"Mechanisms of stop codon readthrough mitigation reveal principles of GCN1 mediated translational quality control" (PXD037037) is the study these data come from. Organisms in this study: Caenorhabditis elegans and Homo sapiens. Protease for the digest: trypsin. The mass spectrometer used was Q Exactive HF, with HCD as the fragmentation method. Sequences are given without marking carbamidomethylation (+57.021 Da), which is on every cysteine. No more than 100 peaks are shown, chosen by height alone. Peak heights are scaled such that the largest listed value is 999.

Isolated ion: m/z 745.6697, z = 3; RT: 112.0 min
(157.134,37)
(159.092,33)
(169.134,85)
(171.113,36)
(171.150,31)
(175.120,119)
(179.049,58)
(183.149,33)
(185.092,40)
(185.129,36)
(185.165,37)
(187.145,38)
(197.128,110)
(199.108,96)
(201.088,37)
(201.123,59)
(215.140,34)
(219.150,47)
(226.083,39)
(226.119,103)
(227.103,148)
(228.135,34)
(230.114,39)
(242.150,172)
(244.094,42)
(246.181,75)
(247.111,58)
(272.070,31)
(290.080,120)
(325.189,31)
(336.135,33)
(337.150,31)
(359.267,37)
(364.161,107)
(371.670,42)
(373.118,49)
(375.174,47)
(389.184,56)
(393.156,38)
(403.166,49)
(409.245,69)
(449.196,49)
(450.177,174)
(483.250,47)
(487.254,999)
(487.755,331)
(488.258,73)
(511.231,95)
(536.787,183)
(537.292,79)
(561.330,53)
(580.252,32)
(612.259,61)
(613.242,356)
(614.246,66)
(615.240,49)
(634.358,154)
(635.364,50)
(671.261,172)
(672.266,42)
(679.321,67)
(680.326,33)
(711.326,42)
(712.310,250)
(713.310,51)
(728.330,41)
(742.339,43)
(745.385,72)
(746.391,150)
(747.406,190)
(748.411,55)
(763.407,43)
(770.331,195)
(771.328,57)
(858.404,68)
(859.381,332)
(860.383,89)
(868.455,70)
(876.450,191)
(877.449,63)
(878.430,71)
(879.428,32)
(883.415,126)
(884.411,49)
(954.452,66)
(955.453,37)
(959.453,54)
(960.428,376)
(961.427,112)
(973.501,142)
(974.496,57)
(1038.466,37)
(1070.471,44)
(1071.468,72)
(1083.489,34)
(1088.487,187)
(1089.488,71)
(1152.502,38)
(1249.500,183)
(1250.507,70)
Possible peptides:
* [+26.0157]-EAHFCVLAENCDEPQYVK | good, 90%
Error: +4.5 ppm | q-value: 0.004 | Protein match: Small ribosomal subunit protein eS12 (rps-12, P49196) | Residues: 54-71 | Organism: Caenorhabditis elegans | Residues whose order the peaks leave open: E1-A2, P14-Q15, V17-K18
Annotation: a2 at 199.108; b2 at 227.103; y2 at 246.181; b4-18(2+) at 247.111; b5(2+) at 336.135; b3 at 364.161; y3 at 409.245; b4 at 511.231; y5 at 634.358; y5+i at 635.364; b5 at 671.261; b5+i at 672.266; a6 at 742.339; y6 at 763.407; b6 at 770.331; b6+i at 771.328; y7 at 878.430; y7+i at 879.428; b7 at 883.415; b7+i at 884.411; b8 at 954.452; b8+i at 955.453; y8 at 1038.466; b9 at 1083.489; y9 at 1152.502